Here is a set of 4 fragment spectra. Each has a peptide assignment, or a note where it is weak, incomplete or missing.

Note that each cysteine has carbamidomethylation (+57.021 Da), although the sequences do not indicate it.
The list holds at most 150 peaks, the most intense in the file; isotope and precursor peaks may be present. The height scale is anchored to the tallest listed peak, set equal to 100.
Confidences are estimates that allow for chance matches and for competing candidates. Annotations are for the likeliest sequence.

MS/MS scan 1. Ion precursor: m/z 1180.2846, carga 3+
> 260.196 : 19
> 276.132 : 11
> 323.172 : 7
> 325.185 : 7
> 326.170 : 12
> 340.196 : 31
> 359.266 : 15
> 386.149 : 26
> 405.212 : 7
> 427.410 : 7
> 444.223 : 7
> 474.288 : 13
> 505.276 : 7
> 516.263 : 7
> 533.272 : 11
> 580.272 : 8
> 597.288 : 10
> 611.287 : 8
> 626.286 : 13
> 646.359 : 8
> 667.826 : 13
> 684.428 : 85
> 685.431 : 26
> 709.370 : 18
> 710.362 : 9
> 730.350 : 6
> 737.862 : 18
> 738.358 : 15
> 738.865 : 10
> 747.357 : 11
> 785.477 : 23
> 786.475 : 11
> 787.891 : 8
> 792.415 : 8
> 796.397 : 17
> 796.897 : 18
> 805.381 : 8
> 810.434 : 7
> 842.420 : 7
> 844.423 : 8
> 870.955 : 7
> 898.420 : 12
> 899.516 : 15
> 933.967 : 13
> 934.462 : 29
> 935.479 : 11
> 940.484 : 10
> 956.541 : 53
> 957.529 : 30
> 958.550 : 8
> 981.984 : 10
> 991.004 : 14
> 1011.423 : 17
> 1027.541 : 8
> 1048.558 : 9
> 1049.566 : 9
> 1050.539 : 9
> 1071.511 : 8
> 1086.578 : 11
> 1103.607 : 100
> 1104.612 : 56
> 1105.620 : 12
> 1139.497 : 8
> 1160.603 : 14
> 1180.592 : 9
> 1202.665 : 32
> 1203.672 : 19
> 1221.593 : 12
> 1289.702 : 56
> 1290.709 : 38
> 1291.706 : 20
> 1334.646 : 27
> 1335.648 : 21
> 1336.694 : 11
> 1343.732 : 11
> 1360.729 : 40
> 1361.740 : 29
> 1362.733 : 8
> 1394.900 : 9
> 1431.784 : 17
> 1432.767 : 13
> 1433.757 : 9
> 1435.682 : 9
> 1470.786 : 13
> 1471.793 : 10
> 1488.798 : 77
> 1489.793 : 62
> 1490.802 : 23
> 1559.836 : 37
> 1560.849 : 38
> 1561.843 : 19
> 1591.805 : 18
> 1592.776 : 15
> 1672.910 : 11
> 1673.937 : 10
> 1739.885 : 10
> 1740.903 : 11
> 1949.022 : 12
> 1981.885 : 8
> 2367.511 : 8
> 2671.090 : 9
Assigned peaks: none
Match: none found

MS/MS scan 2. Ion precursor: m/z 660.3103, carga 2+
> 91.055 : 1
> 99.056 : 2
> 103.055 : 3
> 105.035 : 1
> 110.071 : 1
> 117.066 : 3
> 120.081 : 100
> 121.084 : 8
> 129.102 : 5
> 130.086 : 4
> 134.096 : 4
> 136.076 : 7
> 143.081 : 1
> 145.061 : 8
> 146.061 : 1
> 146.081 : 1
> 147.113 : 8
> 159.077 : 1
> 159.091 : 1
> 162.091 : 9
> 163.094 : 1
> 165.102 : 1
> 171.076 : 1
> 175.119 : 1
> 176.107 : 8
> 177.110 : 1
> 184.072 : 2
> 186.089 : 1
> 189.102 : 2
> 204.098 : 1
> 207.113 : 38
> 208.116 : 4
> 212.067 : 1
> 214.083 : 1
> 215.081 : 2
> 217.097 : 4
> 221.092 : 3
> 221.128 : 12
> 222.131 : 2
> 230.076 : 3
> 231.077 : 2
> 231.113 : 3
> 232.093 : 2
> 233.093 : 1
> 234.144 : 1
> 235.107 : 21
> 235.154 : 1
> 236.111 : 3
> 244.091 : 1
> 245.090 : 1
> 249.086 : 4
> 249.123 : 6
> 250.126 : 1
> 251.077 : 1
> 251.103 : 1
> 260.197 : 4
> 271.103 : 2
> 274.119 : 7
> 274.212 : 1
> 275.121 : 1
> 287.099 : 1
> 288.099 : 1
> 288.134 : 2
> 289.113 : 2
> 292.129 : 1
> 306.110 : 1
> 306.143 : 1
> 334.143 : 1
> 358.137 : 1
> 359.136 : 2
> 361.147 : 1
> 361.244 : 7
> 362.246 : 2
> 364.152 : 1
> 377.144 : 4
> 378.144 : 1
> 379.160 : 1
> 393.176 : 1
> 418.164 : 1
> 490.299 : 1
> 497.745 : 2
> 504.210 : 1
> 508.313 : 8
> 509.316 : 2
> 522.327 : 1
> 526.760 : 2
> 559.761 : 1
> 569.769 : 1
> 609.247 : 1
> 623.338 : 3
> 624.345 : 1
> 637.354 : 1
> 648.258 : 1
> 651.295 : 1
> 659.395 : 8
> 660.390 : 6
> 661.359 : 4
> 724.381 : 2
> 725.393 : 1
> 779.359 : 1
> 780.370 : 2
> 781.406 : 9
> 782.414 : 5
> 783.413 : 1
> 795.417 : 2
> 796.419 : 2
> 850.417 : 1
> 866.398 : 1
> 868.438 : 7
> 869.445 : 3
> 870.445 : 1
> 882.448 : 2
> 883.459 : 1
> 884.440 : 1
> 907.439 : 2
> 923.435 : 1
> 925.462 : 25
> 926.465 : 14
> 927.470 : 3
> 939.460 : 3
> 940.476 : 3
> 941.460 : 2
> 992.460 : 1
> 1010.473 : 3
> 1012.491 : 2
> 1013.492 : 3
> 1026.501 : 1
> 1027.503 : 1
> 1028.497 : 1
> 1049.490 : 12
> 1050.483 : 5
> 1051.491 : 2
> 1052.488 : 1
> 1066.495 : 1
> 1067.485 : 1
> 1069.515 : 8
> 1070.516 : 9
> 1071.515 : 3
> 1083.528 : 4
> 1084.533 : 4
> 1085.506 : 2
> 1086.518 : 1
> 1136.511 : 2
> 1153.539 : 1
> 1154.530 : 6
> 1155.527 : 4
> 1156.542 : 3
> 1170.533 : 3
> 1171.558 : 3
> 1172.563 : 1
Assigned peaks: none
Match: not identified

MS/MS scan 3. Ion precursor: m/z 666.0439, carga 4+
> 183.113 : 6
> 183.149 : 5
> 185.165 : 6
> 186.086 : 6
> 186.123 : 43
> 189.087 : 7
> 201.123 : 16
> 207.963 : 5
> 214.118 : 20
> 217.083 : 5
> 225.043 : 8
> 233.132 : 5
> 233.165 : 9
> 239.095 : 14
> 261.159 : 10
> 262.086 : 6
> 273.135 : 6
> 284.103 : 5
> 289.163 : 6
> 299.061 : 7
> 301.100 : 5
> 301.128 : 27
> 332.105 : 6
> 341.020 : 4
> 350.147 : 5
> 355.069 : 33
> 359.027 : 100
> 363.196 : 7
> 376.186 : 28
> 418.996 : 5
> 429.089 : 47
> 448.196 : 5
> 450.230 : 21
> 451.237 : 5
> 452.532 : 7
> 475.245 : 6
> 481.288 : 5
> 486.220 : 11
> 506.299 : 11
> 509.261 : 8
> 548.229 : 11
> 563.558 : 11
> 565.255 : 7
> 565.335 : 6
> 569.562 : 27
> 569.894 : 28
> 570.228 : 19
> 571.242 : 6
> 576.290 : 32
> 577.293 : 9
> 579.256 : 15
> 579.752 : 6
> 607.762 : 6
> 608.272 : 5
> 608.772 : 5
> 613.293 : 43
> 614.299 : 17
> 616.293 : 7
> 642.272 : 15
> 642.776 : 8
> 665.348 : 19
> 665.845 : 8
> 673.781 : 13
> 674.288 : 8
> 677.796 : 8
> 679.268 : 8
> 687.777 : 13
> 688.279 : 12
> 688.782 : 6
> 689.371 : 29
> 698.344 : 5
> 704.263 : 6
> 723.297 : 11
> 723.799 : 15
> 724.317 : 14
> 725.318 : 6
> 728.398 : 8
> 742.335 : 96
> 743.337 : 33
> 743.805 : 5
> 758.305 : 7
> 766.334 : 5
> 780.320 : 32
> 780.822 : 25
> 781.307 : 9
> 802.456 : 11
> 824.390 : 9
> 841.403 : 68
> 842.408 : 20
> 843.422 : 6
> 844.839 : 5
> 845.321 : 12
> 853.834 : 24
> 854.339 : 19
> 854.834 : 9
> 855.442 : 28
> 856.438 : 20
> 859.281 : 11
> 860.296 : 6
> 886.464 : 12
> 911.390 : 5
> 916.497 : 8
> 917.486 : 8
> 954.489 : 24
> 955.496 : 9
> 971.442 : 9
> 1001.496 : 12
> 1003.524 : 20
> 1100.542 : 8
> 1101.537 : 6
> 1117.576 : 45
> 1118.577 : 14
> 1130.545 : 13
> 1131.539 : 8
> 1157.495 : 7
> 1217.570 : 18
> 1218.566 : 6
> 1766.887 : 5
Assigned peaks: 363.20 = y3 +TSR, 450.23 = y4 +S, 613.29 = y5 +Y, 742.34 = y6 +E, 841.40 = y7 +V, 954.49 = y8 +L, 301.13 = b2 +YH, 448.20 = b3 +F, 698.34 = b5 +LH, 971.44 = b8 +SAD, 486.22 = b8 2+, 1157.50 = b10 +GE, 579.26 = b10 2+, 607.76 = b11 2+ +G, 687.78 = b12 2+ +C, 723.30 = b13 2+ +A, 780.32 = b14 2+ +N, 853.83 = b15 2+ +M[Oxidation], 569.56 = b15 3+, 724.32 = y6-H2O, 844.84 = b15-H2O 2+, 845.32 = b15-NH3 2+, 273.14 = a2, 451.24 = y4 isotope, 569.89 = b15 3+ isotope, 570.23 = b15 3+ 2nd isotope, 579.75 = b10 2+ isotope, 608.27 = b11 2+ isotope, 608.77 = b11 2+ 2nd isotope, 614.30 = y5 isotope, 688.28 = b12 2+ isotope, 688.78 = b12 2+ 2nd isotope, 723.80 = b13 2+ isotope, 725.32 = y6-H2O isotope, 743.34 = y6 isotope, 780.82 = b14 2+ isotope, 842.41 = y7 isotope, 843.42 = y7 2nd isotope, 854.34 = b15 2+ isotope, 854.83 = b15 2+ 2nd isotope, 955.50 = y8 isotope
Match: YHFLHSADGEGCANM[Oxidation]LVEYSTSR with an M+1 precursor (99%)
Bond coverage: 15 of 22
From protein: Golgi to ER traffic protein 4 homolog (GET4, Q7L5D6)
Species: Homo sapiens

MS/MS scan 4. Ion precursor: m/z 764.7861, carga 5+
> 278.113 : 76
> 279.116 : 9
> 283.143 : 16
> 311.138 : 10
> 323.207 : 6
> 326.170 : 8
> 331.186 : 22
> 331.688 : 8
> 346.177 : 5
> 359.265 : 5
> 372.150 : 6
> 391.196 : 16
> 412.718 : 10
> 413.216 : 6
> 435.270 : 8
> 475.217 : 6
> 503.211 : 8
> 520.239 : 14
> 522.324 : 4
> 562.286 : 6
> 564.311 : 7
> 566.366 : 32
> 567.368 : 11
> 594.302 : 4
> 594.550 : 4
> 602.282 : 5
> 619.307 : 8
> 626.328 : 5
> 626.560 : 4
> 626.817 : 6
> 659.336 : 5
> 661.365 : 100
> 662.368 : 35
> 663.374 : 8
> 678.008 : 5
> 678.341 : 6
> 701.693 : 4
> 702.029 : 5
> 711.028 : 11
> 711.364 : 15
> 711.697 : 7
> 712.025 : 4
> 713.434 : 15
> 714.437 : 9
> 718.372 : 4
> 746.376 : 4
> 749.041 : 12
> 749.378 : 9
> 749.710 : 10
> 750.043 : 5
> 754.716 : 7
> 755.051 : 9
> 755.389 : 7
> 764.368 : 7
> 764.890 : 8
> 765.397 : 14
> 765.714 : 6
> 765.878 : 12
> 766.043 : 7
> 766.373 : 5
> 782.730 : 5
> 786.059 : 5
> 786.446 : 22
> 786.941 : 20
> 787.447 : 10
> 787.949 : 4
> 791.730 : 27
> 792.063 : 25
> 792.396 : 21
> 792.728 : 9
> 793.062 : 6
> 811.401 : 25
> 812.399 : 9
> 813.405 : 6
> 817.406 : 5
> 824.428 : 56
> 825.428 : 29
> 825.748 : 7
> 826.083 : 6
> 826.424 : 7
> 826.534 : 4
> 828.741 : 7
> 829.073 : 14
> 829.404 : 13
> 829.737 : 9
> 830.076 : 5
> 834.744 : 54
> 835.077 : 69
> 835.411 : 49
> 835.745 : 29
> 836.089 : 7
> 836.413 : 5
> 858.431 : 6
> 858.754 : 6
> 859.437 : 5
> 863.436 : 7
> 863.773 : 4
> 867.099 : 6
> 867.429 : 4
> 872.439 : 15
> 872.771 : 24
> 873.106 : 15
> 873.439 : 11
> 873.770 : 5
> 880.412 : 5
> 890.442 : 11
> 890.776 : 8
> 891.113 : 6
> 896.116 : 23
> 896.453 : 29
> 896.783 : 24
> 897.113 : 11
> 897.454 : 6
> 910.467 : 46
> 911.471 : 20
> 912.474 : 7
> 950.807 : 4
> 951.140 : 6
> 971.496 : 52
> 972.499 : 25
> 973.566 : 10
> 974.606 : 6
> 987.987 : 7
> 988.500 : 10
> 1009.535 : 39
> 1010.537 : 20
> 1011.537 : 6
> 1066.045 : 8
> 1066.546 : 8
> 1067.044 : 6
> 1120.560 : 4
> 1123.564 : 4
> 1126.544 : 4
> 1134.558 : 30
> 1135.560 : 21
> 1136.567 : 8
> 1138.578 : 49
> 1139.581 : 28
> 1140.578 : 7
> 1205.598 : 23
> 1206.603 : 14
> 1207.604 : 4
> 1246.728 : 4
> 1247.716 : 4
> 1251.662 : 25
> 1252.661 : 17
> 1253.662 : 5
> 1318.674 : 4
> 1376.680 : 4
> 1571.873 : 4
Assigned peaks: 435.27 = y3 +LFR, 564.31 = y4 +E, 661.37 = y5 +P, 331.19 = y5 2+, 824.43 = y6 +Y, 412.72 = y6 2+, 971.50 = y7 +F, 1134.56 = y8 +Y, 1205.60 = y9 +A, 1318.67 = y10 +L, 1120.56 = b10, 1376.68 = b12 +QQ, 817.41 = b14 2+ +KE, 987.99 = b17 2+ +PMI, 678.01 = b18 3+ +G, 1066.05 = b19 2+ +V, 711.03 = b19 3+, 749.04 = b20 3+ +N, 791.73 = b21 3+ +Q, 834.74 = b22 3+ +E, 872.44 = b23 3+ +L, 896.12 = b24 3+ +A, 594.30 = y9-H2O 2+, 283.14 = int(YF-CO), 311.14 = int(YF), 372.15 = int(NQE), 331.69 = y5 2+ isotope, 413.22 = y6 2+ isotope, 662.37 = y5 isotope, 663.37 = y5 2nd isotope, 678.34 = b18 3+ isotope, 711.36 = b19 3+ isotope, 711.70 = b19 3+ 2nd isotope, 712.03 = b19 3+ 3rd isotope, 749.38 = b20 3+ isotope, 749.71 = b20 3+ 2nd isotope, 750.04 = b20 3+ 3rd isotope, 792.06 = b21 3+ isotope, 792.40 = b21 3+ 2nd isotope, 792.73 = b21 3+ 3rd isotope, 825.43 = y6 isotope, 826.42 = y6 2nd isotope, 835.08 = b22 3+ isotope, 835.41 = b22 3+ 2nd isotope, 835.75 = b22 3+ 3rd isotope, 872.77 = b23 3+ isotope, 873.11 = b23 3+ 2nd isotope, 873.44 = b23 3+ 3rd isotope, 896.45 = b24 3+ isotope, 896.78 = b24 3+ 2nd isotope, 897.11 = b24 3+ 3rd isotope, 972.50 = y7 isotope, 988.50 = b17 2+ isotope, 1066.55 = b19 2+ isotope, 1067.04 = b19 2+ 2nd isotope, 1135.56 = y8 isotope, 1136.57 = y8 2nd isotope, 1206.60 = y9 isotope, 1207.60 = y9 2nd isotope
Match: LHSM[Oxidation]KEGIHAQQKEPMIGVNQELAYFYPELFR (98%)
Mass error: +0.7 ppm
Bond coverage: 16 of 31

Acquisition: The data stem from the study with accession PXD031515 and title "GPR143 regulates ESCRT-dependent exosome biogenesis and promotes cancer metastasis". Organism: Homo sapiens. Acquired on Q Exactive.